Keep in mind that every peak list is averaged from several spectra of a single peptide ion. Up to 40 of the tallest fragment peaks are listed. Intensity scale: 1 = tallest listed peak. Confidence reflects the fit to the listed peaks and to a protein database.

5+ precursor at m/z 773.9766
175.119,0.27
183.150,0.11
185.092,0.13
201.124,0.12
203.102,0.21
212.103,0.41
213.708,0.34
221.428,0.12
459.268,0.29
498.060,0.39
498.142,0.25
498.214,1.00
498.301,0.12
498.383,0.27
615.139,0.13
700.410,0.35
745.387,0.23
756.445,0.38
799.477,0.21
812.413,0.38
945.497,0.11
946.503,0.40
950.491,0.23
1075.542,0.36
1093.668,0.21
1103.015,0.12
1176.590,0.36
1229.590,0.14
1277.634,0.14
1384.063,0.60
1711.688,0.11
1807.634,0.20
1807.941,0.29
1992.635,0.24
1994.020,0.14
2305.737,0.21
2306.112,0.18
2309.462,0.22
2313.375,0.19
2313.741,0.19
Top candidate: TTTVNGGTVHFKGEVVNAAC(cam)AVDAGSVDQT(ph)VQLGQVR
Reliability: 0.20
Other contenders: TTTVNGGTVHFKGEVVNAAC(cam)AVDAGS(ph)VDQTVQLGQVR - 0.15; TTTVNGGT(ph)VHFKGEVVNAAC(cam)AVDAGSVDQTVQLGQVR - 0.10; TTT(ph)VNGGTVHFKGEVVNAAC(cam)AVDAGSVDQTVQLGQVR - 0.10
Interpreted peaks for the leading candidate:
175.119,0.27 = y1
183.150,0.11 = unassigned
185.092,0.13 = b2-H2O
201.124,0.12 = unassigned
203.102,0.21 = b2
212.103,0.41 = unassigned
213.708,0.34 = unassigned
221.428,0.12 = unassigned
459.268,0.29 = y4
498.060,0.39 = unassigned
498.142,0.25 = unassigned
498.214,1.00 = unassigned
498.301,0.12 = unassigned
498.383,0.27 = unassigned
615.139,0.13 = unassigned
700.410,0.35 = y6
745.387,0.23 = unassigned
756.445,0.38 = unassigned
799.477,0.21 = y7
812.413,0.38 = unassigned
945.497,0.11 = unassigned
946.503,0.40 = unassigned
950.491,0.23 = unassigned
1075.542,0.36 = unassigned
1093.668,0.21 = unassigned
1103.015,0.12 = unassigned
1176.590,0.36 = unassigned
1229.590,0.14 = unassigned
1277.634,0.14 = unassigned
1384.063,0.60 = unassigned
1711.688,0.11 = unassigned
1807.634,0.20 = unassigned
1807.941,0.29 = unassigned
1992.635,0.24 = unassigned
1994.020,0.14 = unassigned
2305.737,0.21 = unassigned
2306.112,0.18 = unassigned
2309.462,0.22 = unassigned
2313.375,0.19 = unassigned
2313.741,0.19 = unassigned

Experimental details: The sample under study is from Escherichia coli. Fragmentation mode: HCD.